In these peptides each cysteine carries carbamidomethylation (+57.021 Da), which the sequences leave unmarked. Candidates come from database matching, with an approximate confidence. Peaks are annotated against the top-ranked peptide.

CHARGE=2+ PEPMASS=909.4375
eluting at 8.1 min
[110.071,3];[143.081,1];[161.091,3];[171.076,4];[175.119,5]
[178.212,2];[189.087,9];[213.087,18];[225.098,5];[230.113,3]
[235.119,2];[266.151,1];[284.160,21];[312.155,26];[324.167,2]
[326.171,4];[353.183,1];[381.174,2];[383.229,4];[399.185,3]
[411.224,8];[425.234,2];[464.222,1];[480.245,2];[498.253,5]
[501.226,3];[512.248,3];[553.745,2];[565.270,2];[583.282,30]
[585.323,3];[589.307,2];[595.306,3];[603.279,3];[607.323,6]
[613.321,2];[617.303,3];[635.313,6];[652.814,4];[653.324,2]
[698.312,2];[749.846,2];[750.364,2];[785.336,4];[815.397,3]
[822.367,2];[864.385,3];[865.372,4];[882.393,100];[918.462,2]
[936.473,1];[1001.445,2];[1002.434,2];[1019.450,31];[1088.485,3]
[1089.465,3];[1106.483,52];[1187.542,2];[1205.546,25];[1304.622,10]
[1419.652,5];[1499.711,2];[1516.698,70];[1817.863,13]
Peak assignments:
ion	m/z
H immonium	110.071
a2	161.091
b2-H2O	171.076
y1	175.119
b2	189.087
internal PD	213.087
internal SH	225.098
internal HP	235.119
b3-H2O	284.160
internal PDV	312.155
internal VSH	324.167
internal LPD	326.171
internal PDVV	411.224
internal PDVVS	498.253
y9-H2O(2+)	501.226
y4	512.248
y10(2+)	553.745
y5-H2O	565.270
y5	583.282
a6	585.323
b6-H2O	595.306
y11(2+)	603.279
b6	613.321
internal PDVVSH	635.313
y12(2+)	652.814
y6	698.312
y14-H2O(2+)	749.846
y7	785.336
y15(2+)	815.397
y8-H2O	864.385
y8-NH3	865.372
y8	882.393
b9-H2O	918.462
b9	936.473
y9-H2O	1001.445
y9-NH3	1002.434
y9	1019.450
y10-H2O	1088.485
y10-NH3	1089.465
y10	1106.483
y11-H2O	1187.542
y11	1205.546
y12	1304.622
y13	1419.652
y14	1516.698
parent	1817.863
Match: STLPDVVSHPSDASSYR
Confidence: 99%
Also possible: none in contention
Monoisotopic mass: 1816.8592 Da; Matched intensity: 92%; Bonds covered: 13 of 16; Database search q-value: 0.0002; Observed mass: 1816.860 Da

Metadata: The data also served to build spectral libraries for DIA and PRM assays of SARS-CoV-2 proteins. Proteins were cut into peptides with trypsin. Analysis was carried out on Orbitrap Fusion Lumos.